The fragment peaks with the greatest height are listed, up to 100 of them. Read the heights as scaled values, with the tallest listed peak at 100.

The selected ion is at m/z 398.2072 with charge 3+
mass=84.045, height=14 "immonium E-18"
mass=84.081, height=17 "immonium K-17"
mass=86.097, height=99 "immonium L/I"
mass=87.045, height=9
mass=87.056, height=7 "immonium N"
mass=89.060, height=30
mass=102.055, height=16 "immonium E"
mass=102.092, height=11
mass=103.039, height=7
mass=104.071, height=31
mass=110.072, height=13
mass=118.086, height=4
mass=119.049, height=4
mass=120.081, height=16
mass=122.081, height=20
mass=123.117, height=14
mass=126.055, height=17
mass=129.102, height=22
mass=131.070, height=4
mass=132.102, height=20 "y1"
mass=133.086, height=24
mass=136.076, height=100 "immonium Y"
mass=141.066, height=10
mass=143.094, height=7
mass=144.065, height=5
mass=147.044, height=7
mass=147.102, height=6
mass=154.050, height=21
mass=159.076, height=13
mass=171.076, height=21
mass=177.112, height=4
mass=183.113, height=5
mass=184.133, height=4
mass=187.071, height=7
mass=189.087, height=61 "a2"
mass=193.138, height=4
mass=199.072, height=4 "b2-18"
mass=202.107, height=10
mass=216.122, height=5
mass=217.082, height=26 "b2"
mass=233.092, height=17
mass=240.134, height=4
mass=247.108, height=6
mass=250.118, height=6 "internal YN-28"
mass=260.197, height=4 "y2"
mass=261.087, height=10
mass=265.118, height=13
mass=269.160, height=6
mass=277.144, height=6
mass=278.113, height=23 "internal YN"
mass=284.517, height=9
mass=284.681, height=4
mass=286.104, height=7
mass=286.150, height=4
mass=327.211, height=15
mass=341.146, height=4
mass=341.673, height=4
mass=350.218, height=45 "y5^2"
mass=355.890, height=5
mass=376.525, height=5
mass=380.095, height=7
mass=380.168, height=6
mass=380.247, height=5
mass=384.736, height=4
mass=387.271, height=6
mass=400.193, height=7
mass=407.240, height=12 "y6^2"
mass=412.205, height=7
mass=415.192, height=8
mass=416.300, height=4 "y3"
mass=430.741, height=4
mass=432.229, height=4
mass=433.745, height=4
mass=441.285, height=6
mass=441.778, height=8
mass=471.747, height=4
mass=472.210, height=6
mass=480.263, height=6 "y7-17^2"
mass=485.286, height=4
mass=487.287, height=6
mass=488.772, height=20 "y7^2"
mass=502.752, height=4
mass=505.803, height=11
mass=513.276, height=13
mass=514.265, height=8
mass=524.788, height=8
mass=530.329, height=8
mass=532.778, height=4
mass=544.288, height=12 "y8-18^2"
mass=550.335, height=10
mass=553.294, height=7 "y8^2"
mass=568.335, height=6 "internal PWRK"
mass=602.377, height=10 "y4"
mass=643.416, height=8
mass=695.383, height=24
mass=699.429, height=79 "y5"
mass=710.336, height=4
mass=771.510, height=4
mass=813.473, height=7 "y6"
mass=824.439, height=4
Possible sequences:
  SEYNPWRKL, probability 99%
PTMs: none
Precursor mass error: -3.3 ppm
From protein: E3 ubiquitin-protein ligase UBR3 (UBR3, Q6ZT12)
Position in protein: 1502-1510
Organism: Homo sapiens
Precursor neutral mass: 1191.600 Da

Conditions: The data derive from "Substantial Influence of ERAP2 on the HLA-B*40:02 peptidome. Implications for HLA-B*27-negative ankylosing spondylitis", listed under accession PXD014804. This one is from Homo sapiens. Keep in mind that nobody digested this sample with a protease before measuring it. These are HCD spectra acquired on Q Exactive.